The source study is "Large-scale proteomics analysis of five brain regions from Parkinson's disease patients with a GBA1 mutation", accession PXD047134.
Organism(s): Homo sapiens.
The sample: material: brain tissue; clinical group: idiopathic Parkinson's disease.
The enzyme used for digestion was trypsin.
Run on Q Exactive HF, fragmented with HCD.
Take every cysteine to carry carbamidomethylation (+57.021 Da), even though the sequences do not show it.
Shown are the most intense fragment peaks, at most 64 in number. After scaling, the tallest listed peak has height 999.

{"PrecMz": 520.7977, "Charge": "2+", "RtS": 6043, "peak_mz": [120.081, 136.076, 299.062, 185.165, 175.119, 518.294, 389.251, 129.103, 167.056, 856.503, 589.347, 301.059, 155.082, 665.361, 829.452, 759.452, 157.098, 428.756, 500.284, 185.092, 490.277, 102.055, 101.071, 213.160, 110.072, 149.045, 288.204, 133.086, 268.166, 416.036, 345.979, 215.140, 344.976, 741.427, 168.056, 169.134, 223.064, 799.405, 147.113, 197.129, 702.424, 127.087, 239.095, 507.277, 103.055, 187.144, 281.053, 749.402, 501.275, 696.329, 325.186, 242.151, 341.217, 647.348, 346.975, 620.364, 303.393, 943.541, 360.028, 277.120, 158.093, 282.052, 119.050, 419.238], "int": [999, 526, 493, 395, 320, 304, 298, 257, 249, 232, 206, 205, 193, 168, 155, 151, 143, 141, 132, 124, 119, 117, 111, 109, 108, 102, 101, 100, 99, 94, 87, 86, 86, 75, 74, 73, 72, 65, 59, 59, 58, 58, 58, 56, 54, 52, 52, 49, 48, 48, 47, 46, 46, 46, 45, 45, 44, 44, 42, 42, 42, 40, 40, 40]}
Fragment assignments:
ion	m/z
y1 +R	175.119
y3 +FP	419.238
y4 +A	490.277
y5 +V	589.347
y6 +I	702.424
y7 +G	759.452
y8 +P	856.503
y8^2+	428.756
y9 +S	943.541
b2 +PS	185.092
y1-17	158.093
a2	157.098
internal PGI	268.166
internal GIVA	341.217
immonium F	120.081
Candidate: PSPGIVAFPR
Assignment confidence: high, 95%
Calculated mass: 1039.5815 Da; Error: -0.6 ppm; Explained intensity: 32%; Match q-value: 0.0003; From protein: BDNF/NT-3 growth factors receptor (NTRK2, Q16620); Residues: 48-57; Order not shown by the fragments: F8-P9